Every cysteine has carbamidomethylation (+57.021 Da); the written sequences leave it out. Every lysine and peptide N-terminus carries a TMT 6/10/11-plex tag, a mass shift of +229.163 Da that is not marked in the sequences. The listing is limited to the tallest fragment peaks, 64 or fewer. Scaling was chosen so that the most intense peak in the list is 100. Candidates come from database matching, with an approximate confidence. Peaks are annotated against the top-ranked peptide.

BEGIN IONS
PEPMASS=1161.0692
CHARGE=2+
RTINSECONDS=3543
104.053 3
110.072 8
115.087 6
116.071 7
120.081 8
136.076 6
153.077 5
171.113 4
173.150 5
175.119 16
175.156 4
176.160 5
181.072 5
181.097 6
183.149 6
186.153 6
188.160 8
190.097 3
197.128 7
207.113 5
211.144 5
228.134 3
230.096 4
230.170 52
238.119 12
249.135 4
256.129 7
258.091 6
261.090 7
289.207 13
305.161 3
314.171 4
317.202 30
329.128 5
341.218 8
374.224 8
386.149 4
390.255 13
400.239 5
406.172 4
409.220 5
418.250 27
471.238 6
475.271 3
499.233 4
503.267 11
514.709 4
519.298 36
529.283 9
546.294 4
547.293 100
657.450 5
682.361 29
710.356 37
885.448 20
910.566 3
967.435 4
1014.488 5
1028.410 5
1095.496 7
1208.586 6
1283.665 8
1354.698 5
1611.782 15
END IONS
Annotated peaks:
mz,ion
175.12,y1 +R
409.22,y3 +SF
885.45,y7
1014.49,y8 +E
1283.67,y11 +GLV
1354.70,y12 +A
1611.78,y14 +PC
317.20,b1 +S
418.25,b2 +T
547.29,b3 +E
710.36,b4 +Y
967.44,b6 +PC
1095.50,b8 +AG
1208.59,b9 +L
305.16,y2-NH3
400.24,b2-H2O
529.28,b3-H2O
289.21,a1
390.26,a2
519.30,a3
682.36,a4
171.11,int. GL
230.10,int. PC-CO
258.09,int. PC
314.17,int. GLE(me)
329.13,int. PCA
341.22,int. AGLV
386.15,int. PCAG
499.23,int. PCAGL
120.08,imm. F
136.08,imm. Y
230.17,cleaved tag
ID: STEYPCAGLVEGLE(me)YSFR
Probability: 85%
Other possibilities: none of these (confidence 15%)
Modified residues: methylation on E14
Elemental formula: C101[13C]4H158N23[15N]O33S
Matched intensity: 73%
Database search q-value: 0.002
Protein's organism: Mus musculus
Neutral mass: 2320.124 Da
Residues whose order the peaks leave open: P5-C6, G12-Y15, S16-F17

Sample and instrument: The sample is from Mus musculus. The sample: strain: C57BL/6 background; material: tibialis anterior muscle; health: mixed: healthy and Duchenne muscular dystrophy models; time: 16 weeks of age; multiplexed genotypes: wild type, mdx, mdx52 (3 mice each); fraction: IEF fraction 49. Digestion protease: trypsin. Precursors were fragmented using HCD; instrument: Q Exactive.